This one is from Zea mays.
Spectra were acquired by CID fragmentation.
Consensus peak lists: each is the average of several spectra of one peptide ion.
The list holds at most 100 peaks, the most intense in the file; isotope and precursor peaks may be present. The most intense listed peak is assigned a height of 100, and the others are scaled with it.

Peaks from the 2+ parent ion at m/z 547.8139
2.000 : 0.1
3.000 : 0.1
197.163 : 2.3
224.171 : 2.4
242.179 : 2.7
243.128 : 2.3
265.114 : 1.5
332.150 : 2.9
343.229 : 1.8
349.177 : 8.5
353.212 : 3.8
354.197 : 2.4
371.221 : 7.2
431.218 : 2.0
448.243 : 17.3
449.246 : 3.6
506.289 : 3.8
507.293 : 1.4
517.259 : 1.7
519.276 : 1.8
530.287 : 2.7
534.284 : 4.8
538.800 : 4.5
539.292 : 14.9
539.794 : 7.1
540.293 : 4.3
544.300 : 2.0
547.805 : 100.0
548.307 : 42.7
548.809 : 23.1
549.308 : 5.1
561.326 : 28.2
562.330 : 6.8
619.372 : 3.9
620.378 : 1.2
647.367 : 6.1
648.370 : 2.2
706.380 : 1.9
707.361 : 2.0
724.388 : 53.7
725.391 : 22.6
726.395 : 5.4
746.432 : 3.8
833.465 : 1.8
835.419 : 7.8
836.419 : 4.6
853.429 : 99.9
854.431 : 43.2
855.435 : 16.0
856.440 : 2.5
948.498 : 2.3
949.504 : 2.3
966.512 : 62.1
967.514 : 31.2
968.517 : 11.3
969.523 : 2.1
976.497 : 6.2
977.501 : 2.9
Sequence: KLEYLVSSR, secure, 99%
Molecular formula: C49H83N13O15 | Share of listed intensity explained: 98% | Protein's organism: Zea mays
Marked peaks:
m/z 224.171: b2-H2O
m/z 242.179: b2
m/z 243.128: internal LE
m/z 332.150: y3-NH3
m/z 343.229: a3
m/z 349.177: y3
m/z 353.212: b3-H2O
m/z 354.197: b3-NH3
m/z 371.221: b3
m/z 431.218: y4-NH3
m/z 448.243: y4
m/z 449.246: y4 iso1
m/z 506.289: a4
m/z 507.293: a4 iso1
m/z 517.259: b4-NH3
m/z 519.276: internal LEYL
m/z 534.284: b4
m/z 538.800: prec-H2O^2
m/z 539.292: prec-NH3^2
m/z 539.794: prec-NH3^2 iso1
m/z 540.293: prec-NH3^2 iso2
m/z 544.300: y5-NH3
m/z 547.805: prec^2
m/z 548.307: prec^2 iso1
m/z 548.809: prec^2 iso2
m/z 549.308: prec^2 iso3
m/z 561.326: y5
m/z 562.330: y5 iso1
m/z 619.372: a5
m/z 620.378: a5 iso1
m/z 647.367: b5
m/z 648.370: b5 iso1
m/z 706.380: y6-H2O
m/z 707.361: y6-NH3
m/z 724.388: y6
m/z 725.391: y6 iso1
m/z 726.395: y6 iso2
m/z 746.432: b6
m/z 833.465: b7
m/z 835.419: y7-H2O
m/z 836.419: y7-H2O iso1
m/z 853.429: y7
m/z 854.431: y7 iso1
m/z 855.435: y7 iso2
m/z 856.440: y7 iso3
m/z 948.498: y8-H2O
m/z 949.504: y8-H2O iso1
m/z 966.512: y8
m/z 967.514: y8 iso1
m/z 968.517: y8 iso2
m/z 969.523: y8 iso3